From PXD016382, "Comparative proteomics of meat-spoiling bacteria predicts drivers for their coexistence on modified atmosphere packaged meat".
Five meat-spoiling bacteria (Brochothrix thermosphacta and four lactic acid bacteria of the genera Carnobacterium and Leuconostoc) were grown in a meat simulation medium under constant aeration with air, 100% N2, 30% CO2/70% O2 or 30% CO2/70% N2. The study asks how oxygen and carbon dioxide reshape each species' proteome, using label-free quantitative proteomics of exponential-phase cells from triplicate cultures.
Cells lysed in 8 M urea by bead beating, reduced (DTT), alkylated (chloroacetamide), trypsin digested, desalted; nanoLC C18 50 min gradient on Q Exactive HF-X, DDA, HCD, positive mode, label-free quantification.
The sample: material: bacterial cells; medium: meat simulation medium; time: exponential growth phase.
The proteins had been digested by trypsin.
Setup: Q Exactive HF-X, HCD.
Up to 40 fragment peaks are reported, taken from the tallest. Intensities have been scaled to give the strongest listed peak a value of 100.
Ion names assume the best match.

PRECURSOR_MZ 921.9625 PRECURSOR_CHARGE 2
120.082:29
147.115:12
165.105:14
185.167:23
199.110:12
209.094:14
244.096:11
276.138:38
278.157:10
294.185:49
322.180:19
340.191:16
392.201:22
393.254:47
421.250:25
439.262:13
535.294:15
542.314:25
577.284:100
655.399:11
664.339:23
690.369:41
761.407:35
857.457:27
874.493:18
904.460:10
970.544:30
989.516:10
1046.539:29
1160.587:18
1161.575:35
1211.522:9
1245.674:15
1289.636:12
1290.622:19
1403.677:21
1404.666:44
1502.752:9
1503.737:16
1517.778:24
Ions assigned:
147.115 y1
278.157 y2
392.201 y3
577.284 y5
690.369 y6
761.407 y7
874.493 y8
989.516 y9
1046.539 y10
1161.575 y11
1290.622 y12
1404.666 y13
1503.737 y14
340.191 b3
439.262 b4
857.457 y8-NH3
209.094 b2-H2O
322.180 b3-H2O
421.250 b4-H2O
535.294 b5-H2O
664.339 b6-H2O
199.110 a2
244.096 internal NE
First choice: EPIVNEN(deam)GDLAIGQNMK (95%)
Modified residues: deamidation on N7 | Formula: C77H127N21O29S | Bond coverage: 13 of 16 | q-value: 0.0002 | Protein's organism: Leuconostoc gelidum | Observed mass: 1841.910 Da | Residues the ladder does not order: E1-I3, G13-Q14